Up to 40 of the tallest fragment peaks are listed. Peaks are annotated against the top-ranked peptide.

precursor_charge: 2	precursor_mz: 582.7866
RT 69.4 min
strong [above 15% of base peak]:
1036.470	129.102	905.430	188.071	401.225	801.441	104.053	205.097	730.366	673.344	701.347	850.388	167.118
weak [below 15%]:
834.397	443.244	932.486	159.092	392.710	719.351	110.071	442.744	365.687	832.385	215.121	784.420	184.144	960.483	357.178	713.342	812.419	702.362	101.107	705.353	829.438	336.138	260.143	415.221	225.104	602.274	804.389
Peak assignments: a1 (101.11), Imm-M (104.05), Imm-W (159.09), y1 (205.10), b2 (260.14), y2 (336.14), b6-NH3^2 (357.18), b6^2 (365.69), b7^2 (415.22), y5 (705.35), b6-NH3 (713.34), b6 (730.37), a7 (801.44), b7 (829.44), y6 (834.40), y7 (905.43), a8 (932.49), b8 (960.48), y8 (1036.47)
Top candidate: KMAERNVMW, confident
Mods: none | Calculated monoisotopic mass: 1163.5580 Da | Matched intensity: 52% | Cleavages seen: 7 of 8 | Precursor neutral mass: 1163.559 Da

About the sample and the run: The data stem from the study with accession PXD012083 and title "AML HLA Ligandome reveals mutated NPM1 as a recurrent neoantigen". Sample organism: Homo sapiens. Recorded for this sample: material: peripheral blood mononuclear cells; clinical group: acute myeloid leukemia; extract: HLA-bound peptides (immunoprecipitation). No enzymatic digestion preceded the measurement of these peptides. The data were collected using HCD fragmentation.